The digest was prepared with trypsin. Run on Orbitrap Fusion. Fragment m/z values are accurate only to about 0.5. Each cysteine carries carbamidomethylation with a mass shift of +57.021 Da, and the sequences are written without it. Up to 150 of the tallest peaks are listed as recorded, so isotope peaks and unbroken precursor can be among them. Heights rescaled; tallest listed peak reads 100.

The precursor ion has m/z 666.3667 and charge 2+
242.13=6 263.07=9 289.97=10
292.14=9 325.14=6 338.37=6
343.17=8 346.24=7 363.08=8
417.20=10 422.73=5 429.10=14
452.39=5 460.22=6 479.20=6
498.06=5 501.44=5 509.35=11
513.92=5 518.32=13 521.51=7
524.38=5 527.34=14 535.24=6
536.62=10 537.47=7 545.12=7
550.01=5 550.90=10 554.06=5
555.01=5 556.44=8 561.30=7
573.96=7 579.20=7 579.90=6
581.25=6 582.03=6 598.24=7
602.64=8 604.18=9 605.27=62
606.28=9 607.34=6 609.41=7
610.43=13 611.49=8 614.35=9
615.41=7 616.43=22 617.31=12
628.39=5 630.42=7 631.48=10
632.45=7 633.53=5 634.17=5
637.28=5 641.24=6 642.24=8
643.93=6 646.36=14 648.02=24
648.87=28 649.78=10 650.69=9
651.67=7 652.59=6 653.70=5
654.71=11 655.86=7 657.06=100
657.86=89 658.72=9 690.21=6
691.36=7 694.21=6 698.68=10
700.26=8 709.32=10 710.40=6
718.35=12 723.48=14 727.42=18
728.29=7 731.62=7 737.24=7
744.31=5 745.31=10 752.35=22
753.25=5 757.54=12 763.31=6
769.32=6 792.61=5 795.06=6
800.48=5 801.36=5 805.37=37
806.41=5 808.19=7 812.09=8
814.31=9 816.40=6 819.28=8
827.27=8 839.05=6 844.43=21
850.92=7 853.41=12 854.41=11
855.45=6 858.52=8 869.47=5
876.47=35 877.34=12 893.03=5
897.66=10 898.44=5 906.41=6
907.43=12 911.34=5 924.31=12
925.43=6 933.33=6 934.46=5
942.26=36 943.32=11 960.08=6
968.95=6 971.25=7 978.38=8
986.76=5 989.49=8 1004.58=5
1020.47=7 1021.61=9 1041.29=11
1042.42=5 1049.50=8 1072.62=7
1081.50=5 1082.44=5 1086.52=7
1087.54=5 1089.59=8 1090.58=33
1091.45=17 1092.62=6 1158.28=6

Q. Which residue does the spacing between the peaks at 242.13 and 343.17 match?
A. For a gap of 101.04, the match is threonine (T), with residue mass 101.05.

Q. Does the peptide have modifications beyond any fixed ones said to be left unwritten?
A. No, there is none to report.

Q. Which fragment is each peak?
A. y3 +NGR = 346.24, y4 +A = 417.20, y5 +T = 518.32, y6 +S = 605.27, y7 +L = 718.35, y8 +S = 805.37, y9 +A = 876.47, y10 +L = 989.49, y11 +T = 1090.58, b2 +IQ = 242.13, b3 +T = 343.17, b5 +LA = 527.34, b6 +S = 614.35, b7 +L = 727.42, b3-H2O = 325.14, b5-H2O = 509.35, prec-H2O 2+ = 657.06, y6 M+1 = 606.28, b7 M+1 = 728.29, y8 M+1 = 806.41, y9 M+1 = 877.34, y11 M+1 = 1091.45

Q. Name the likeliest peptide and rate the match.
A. IQTLASLSTANGR (prob. 99%)